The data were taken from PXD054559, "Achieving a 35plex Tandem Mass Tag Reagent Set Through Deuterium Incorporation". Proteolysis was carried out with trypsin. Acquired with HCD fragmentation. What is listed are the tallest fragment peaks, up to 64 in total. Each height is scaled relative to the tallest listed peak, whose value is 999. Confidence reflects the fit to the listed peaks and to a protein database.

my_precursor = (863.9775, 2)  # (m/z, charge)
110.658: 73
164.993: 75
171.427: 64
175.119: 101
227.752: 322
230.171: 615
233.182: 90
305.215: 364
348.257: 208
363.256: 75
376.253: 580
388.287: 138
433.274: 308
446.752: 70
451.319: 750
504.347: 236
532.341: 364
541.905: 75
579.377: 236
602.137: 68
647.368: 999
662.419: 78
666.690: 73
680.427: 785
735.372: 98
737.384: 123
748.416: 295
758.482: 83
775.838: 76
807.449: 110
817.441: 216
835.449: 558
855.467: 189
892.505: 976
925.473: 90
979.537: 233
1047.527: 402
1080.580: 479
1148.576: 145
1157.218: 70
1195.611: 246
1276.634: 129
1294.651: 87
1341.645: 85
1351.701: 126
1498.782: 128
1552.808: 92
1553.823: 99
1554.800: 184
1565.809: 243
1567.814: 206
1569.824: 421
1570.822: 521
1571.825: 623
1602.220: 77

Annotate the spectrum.
y1 at 451.319, y2 at 579.377, y3 at 680.427, y5 at 892.505, y5 2+ at 446.752, y6 at 979.537, y7 at 1080.580, y8 at 1195.611, y10 at 1351.701, b1 at 376.253, b2 at 433.274, b3 at 532.341, b4 at 647.368, b5 at 748.416, b6 at 835.449, b8 at 1047.527, b9 at 1148.576, b10 at 1276.634, y3-H2O at 662.419, b6-H2O at 817.441, a1 at 348.257, a3 at 504.347, a6 at 807.449, precursor-NH3 2+ at 855.467, whole tag at 305.215

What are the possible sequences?
(tmtpro)-AGVDTSPDTQK(tmtpro) (99%)

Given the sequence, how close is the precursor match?
The expected m/z is 863.9770, making the error +0.6 ppm.

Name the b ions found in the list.
b1, b2, b3, b4, b5, b6, b8, b9 and b10.

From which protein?
Thioredoxin reductase 2, mitochondrial (TXNRD2, Q9NNW7), residues 330 to 340.